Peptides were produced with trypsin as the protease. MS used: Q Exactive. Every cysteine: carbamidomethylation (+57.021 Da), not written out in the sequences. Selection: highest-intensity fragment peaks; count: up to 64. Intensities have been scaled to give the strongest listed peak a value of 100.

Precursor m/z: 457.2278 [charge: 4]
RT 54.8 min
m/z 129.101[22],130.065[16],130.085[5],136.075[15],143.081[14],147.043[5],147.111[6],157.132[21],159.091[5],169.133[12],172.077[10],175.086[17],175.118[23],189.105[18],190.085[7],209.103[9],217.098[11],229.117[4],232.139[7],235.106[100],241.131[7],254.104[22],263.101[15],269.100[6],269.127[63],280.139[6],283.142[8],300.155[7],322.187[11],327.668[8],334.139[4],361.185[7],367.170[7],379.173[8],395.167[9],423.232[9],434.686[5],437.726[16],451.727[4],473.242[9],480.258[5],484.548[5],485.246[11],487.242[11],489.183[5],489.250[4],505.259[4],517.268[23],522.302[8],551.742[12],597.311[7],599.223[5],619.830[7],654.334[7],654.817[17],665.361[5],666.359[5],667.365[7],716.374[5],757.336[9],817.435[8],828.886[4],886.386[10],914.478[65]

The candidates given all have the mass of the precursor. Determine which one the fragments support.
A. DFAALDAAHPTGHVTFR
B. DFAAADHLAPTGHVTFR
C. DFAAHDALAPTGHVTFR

Option A: DFAALDAAHPTGHVTFR. Matches among the b and y ions: 11 for A, 9 for B and 9 for C.

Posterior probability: 0.99
Identified fragments: {"y1+": 175.118, "a2+": 235.106, "b2+": 263.101, "AAH internal": 280.139, "ALD internal": 300.155, "y2+": 322.187, "b3+": 334.139, "DAAH internal": 395.167, "y3+": 423.232, "HVTF internal": 485.246, "y9-H2O++": 517.268, "y4+": 522.302, "y11++": 597.311, "y12++": 654.817, "y6+": 716.374, "y7+": 817.435, "y8+": 914.478}